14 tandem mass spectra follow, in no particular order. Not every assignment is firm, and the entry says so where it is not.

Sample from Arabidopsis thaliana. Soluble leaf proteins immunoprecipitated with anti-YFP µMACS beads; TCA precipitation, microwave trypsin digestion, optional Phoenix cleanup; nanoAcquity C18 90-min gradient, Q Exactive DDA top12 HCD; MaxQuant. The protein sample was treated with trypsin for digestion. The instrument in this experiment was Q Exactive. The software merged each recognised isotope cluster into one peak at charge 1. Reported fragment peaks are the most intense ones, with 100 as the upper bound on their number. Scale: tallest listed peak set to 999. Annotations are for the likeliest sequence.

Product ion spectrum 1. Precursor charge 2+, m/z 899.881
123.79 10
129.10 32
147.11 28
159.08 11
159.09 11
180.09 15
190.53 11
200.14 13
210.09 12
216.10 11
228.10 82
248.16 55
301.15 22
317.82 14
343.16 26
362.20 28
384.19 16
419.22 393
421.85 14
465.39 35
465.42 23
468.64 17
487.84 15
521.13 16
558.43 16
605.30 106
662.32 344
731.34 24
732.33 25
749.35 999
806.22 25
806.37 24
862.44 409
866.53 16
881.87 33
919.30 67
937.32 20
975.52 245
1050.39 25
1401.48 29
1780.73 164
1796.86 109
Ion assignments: nothing assigned
First choice: none found

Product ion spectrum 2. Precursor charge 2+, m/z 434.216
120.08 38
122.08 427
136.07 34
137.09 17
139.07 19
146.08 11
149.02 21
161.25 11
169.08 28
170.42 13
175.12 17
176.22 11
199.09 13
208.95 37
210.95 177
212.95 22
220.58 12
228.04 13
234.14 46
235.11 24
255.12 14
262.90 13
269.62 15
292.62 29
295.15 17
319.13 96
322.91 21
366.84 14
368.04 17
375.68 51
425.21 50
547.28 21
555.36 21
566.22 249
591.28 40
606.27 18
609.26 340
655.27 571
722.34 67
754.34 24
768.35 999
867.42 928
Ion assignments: [(175.12, "y(1)"), (425.21, "y(3)"), (655.27, "y(5)"), (754.34, "y(6)"), (606.27, "b(5)"), (319.13, "y(5)-H2O²⁺"), (136.07, "Imm-Y")]
First choice: LVDDYSR
Certainty: doubtful
Competing matches: IVDDYSR, doubtful
The sequence fits with Ile and with Leu.

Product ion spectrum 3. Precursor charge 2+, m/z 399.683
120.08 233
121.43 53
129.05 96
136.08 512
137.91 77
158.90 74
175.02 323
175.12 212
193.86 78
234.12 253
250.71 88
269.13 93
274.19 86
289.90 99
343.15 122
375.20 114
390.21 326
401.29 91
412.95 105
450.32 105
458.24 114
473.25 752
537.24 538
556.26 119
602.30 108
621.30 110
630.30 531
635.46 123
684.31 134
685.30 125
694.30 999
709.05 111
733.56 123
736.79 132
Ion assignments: nothing assigned
First choice: unknown

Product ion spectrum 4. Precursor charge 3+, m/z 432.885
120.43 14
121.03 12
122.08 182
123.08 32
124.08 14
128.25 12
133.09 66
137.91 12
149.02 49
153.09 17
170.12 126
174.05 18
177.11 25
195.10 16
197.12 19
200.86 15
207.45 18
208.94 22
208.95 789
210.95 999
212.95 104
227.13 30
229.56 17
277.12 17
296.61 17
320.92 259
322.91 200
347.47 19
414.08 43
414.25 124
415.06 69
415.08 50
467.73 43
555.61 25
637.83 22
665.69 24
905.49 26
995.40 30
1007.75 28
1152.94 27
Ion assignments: nothing assigned
First choice: no reliable match

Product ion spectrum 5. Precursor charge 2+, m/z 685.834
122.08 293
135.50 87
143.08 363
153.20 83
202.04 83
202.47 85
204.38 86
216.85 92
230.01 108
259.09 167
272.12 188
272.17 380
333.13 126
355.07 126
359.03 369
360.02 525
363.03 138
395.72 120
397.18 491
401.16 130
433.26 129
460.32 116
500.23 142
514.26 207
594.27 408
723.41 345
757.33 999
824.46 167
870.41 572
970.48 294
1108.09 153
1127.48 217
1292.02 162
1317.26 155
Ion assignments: [(594.27, "y(6)"), (757.33, "y(7)"), (870.41, "y(8)"), (143.08, "b(2)"), (272.12, "b(3)"), (401.16, "b(4)"), (500.23, "b(5)")]
First choice: AAEEVIYGSDTSK at M+1
Certainty: fairly confident
Competing matches: -
Modifications: none

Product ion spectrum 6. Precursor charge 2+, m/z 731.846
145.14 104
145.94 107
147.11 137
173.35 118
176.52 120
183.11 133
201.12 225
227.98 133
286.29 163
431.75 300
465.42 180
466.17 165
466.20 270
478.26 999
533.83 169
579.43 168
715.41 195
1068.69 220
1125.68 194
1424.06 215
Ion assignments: nothing assigned
First choice: no reliable match

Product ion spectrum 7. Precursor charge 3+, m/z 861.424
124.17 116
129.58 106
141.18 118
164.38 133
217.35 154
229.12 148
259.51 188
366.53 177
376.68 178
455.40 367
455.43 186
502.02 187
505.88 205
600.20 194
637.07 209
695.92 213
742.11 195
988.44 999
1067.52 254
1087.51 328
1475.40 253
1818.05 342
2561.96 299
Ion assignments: [(988.44, "y(10)"), (1087.51, "y(11)"), (1067.52, "b(10)")]
First choice: EITPDPLTEALESVVGGDNDQLGGR
Certainty: tentative
Competing matches: -

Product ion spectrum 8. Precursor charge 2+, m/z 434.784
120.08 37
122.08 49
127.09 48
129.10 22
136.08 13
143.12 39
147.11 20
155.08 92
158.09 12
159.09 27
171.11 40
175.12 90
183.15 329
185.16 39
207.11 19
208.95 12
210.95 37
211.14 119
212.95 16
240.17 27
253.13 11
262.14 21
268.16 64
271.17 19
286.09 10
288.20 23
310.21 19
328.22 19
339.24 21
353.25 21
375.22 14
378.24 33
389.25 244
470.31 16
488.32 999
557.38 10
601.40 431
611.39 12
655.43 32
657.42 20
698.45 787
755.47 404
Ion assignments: [(175.12, "y(1)"), (288.20, "y(2)"), (389.25, "y(3)"), (488.32, "y(4)"), (601.40, "y(5)"), (698.45, "y(6)"), (755.47, "y(7)"), (378.24, "y(7)²⁺"), (171.11, "b(2)"), (268.16, "b(3)"), (158.09, "y(1)-NH3"), (271.17, "y(2)-NH3"), (470.31, "y(4)-H2O"), (143.12, "a(2)"), (240.17, "a(3)"), (127.09, "int. GP-CO"), (155.08, "int. GP"), (183.15, "int. PI-CO"), (211.14, "int. PI"), (310.21, "int. PIV")]
First choice: LGPIVTLR
Certainty: confident
Competing matches: -
Modifications: none

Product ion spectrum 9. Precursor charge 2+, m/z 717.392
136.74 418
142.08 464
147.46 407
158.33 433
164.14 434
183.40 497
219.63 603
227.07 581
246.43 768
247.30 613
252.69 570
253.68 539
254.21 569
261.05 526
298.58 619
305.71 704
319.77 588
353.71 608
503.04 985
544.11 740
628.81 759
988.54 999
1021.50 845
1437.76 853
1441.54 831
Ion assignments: nothing assigned
First choice: unidentified

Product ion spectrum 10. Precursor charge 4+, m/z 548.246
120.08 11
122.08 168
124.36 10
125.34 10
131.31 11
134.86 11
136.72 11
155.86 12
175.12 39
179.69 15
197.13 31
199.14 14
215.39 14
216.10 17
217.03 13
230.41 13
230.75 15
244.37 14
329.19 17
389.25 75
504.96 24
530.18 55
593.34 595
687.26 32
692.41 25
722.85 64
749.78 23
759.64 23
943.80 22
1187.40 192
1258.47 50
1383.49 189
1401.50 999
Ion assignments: nothing assigned
First choice: none found

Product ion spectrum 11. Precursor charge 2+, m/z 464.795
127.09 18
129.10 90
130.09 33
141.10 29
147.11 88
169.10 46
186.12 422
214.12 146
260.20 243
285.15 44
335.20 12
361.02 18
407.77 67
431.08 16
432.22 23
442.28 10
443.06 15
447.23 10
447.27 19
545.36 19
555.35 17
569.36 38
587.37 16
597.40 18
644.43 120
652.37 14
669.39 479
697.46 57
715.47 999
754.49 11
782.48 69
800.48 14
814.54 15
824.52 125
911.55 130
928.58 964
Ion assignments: [(147.11, "y(1)"), (260.20, "y(2)"), (800.48, "y(7)"), (669.39, "b(6)"), (335.20, "b(6)²⁺"), (782.48, "b(7)"), (129.10, "y(1)-H2O"), (130.09, "y(1)-NH3"), (652.37, "b(6)-NH3"), (928.58, "p")]
First choice: KIELNAIK
Certainty: doubtful
Competing matches: KELQGLLK, doubtful; KVEQALLK, doubtful
The evidence is split between these peptides.

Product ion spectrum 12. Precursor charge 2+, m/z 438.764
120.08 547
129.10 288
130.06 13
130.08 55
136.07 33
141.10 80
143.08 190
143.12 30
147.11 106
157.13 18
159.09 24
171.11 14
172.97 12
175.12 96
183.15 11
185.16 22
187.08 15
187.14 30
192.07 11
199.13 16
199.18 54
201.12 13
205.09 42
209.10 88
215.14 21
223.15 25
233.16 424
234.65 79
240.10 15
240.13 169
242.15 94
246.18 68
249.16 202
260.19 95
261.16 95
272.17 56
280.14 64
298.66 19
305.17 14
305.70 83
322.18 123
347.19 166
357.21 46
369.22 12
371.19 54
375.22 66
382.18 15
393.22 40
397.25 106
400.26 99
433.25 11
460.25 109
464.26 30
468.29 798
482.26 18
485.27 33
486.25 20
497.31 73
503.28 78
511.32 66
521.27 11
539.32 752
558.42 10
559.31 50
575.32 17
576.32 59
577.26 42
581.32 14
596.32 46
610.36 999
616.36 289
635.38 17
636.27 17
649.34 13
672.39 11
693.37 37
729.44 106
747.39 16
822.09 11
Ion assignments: nothing assigned
First choice: no reliable match

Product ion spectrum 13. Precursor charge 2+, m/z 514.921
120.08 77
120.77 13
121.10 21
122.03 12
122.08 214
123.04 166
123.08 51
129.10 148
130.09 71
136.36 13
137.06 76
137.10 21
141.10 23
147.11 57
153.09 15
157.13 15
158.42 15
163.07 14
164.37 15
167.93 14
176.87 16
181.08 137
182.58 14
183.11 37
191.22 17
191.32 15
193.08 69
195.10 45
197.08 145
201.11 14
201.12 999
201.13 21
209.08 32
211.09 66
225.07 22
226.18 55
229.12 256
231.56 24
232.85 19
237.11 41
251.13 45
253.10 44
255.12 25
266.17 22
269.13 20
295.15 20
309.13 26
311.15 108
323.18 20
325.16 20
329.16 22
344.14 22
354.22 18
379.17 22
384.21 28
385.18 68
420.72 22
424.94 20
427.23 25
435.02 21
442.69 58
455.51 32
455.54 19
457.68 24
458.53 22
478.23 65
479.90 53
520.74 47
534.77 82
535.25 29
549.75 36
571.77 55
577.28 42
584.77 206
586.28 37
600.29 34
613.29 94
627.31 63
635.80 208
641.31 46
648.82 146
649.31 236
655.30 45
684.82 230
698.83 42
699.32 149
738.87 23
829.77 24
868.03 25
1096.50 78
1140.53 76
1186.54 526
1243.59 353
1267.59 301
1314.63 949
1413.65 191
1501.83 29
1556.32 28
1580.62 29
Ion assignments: nothing assigned
First choice: none found

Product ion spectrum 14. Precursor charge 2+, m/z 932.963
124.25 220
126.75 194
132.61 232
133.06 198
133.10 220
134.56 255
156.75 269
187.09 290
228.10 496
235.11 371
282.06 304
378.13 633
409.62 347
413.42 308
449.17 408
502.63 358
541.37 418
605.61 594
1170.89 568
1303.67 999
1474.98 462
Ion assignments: [(1303.67, "y(12)"), (378.13, "b(3)"), (449.17, "b(4)"), (235.11, "a(2)")]
First choice: DFDALGLELNADETTIK
Certainty: tentative
Competing matches: -